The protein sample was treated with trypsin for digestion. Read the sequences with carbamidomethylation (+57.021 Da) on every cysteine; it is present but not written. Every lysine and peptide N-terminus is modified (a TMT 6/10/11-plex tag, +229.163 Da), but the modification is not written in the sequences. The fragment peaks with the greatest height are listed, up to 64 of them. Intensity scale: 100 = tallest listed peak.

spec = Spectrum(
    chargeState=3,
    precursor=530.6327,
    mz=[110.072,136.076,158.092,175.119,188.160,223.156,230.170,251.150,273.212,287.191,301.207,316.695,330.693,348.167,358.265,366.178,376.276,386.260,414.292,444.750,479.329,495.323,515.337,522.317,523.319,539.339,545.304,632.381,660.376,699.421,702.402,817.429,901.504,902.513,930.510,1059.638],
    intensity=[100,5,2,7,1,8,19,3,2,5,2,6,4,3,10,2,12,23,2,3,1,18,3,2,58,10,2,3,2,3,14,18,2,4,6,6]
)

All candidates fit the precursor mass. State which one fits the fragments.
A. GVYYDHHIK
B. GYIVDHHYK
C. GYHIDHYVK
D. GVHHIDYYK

D fits best. Matched b and y fragment ions: 3 for A, 3 for B, 2 for C and 11 for D.

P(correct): 99%
Ion assignments: y_1 (376.276); y_2 (539.339); y_3 (702.402); y_4 (817.429); y_5 (930.510); b_1 (287.191); b_2 (386.260); b_3 (523.319); b_4 (660.376); b_4 2+ (330.693); b_6 2+ (444.750); y_2-NH3 (522.317); a_2 (358.265); a_3 (495.323); a_4 (632.381); HI-CO internal (223.156); HI internal (251.150); HID internal (366.178); H immonium (110.072); Y immonium (136.076); tag ion (230.170)